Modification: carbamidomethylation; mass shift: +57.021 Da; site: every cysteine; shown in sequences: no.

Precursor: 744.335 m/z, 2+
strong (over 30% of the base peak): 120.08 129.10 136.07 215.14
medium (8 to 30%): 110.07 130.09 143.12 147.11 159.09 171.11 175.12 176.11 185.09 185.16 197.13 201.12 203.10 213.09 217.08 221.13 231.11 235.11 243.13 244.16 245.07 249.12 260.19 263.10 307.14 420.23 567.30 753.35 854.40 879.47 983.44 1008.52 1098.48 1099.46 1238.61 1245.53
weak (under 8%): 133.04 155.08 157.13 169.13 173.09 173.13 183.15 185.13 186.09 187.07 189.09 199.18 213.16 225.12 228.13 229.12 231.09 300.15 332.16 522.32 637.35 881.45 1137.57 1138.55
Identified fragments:
y1	147.11
y2	307.14
y3	420.23
y4	567.30
y6	753.35
y7	854.40
y8	983.44
y9	1098.48
y10	1245.53
b2	243.13
y1-H2O	129.10
y1-NH3	130.09
b2-H2O	225.12
a2	215.14
immonium F	120.08
immonium C(cam)	133.04
Assignment: ELFDETGEFLCK (high)
PTMs: only the fixed ones | Molecular formula: C66H98N14O23S | Matched intensity: 45% | Backbone bonds with an ion: 9 of 11 | Measured neutral mass: 1486.655 Da | Stretches of unproven order: E1-L2, G7-E8

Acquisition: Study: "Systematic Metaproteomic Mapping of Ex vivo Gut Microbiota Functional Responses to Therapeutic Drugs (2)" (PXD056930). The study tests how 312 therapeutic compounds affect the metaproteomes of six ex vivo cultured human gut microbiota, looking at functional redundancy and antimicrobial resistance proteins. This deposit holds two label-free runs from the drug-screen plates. The sample: organism: human gut metagenome; material: feces (ex vivo cultured gut microbiota). The proteins underwent trypsin digestion. Run on Orbitrap Exploris 480, fragmented with HCD.